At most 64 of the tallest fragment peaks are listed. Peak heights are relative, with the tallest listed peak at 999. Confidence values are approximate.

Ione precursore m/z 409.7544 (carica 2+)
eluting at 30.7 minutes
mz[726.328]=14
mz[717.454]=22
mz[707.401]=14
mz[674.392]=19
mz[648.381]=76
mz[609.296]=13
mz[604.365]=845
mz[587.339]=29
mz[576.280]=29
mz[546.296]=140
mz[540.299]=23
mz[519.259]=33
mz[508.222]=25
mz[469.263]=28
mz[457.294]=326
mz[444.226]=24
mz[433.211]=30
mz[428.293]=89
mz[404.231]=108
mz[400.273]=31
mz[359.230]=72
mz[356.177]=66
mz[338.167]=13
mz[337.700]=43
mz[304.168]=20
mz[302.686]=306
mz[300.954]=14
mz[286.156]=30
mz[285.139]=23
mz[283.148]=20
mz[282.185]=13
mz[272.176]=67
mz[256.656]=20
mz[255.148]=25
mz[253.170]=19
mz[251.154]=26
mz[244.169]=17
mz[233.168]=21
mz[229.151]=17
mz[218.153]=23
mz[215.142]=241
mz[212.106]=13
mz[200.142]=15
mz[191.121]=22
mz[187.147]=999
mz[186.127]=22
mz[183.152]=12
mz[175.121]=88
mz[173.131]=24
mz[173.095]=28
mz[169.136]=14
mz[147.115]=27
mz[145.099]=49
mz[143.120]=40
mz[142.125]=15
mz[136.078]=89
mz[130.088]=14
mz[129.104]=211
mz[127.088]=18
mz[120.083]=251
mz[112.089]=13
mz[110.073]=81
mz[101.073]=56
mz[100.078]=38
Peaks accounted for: 175.121 (y1+ +R); 272.176 (y2+ +P); 400.273 (y3+ +K); 457.294 (y4+ +G); 229.151 (y4++); 604.365 (y5+ +F); 302.686 (y5++); 717.454 (y6+ +L); 359.230 (y6++); 215.142 (b2+ +TL); 255.148 (y2-NH3+); 587.339 (y5-NH3+); 187.147 (a2+); 186.127 (int(GK)); 112.089 (Imm-R-NH3); 120.083 (Imm-F)
Call: TLFGKPR (prob. 99%)
Elemental formula: C38H63N11O9 | Bond coverage: 6 of 6 | Source protein: Uncharacterized protein (BTBSAS_10172, A0A1D2LE98) | Organism: Brochothrix thermosphacta | Measured neutral mass: 817.494 Da
Another precursor seems to contribute: AFHLANGDTQR, 3+, precursor 410.55. Ions: 356.177 (b3+); 404.231 (y3+); 469.263 (b4+); 519.259 (y4+); 540.299 (b5+); 576.280 (y5+)

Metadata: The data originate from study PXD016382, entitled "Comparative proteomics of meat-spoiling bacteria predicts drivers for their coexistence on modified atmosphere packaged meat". The sample: material: bacterial cells; medium: meat simulation medium; time: exponential growth phase. Protease for the digest: trypsin. How were the spectra acquired? On Q Exactive HF-X, using HCD.